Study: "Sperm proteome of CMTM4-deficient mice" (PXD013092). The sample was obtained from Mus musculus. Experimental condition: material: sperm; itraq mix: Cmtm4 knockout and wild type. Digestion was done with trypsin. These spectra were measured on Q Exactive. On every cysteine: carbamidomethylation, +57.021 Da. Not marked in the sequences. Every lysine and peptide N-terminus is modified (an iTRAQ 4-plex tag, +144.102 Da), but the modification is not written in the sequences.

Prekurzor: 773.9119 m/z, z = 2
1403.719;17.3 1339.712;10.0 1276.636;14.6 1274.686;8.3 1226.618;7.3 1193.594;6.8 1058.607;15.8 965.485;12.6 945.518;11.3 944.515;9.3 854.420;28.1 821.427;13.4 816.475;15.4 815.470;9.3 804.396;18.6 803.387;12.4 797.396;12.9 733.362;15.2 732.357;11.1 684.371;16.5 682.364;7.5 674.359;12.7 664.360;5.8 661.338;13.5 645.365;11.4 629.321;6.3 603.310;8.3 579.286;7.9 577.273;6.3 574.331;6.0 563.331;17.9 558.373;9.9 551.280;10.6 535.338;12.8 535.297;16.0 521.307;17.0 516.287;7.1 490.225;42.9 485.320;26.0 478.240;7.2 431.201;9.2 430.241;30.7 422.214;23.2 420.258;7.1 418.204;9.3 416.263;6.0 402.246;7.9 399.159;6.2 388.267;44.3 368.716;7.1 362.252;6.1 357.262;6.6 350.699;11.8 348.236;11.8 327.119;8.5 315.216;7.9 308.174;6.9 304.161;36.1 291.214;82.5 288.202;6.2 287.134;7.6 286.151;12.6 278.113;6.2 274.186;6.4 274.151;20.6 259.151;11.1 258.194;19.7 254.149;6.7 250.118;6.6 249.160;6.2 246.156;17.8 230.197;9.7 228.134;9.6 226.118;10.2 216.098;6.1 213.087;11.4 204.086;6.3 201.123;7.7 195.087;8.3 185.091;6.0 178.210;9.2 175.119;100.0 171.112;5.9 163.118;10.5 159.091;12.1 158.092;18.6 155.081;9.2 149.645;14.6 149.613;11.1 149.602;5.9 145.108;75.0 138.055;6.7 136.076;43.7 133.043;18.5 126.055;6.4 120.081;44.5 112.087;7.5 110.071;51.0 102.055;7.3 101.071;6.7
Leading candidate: ETDLEAVATAVQR [0.99]
Mods: only the fixed ones; Elemental formula: C62[13C]3H111N18[15N]O24; Monoisotopic mass: 1545.8120 Da; Error: -1.8 ppm; Matched intensity: 25%; Cleavages seen: 9 of 12; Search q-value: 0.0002
Peak annotations: 175.12 (y1), 145.11 (cleaved tag), 490.23 (b3), 274.15 (b1), 158.09 (y1-NH3), 246.16 (a1), 286.15 (y2-NH3), 803.39 (b6), 645.37 (y6), 732.36 (b5), 944.52 (y9), 815.47 (y8), 603.31 (b4), 402.25 (y3), 112.09 (imm. R-NH3), 102.06 (imm. E), 101.07 (imm. Q), 574.33 (y5)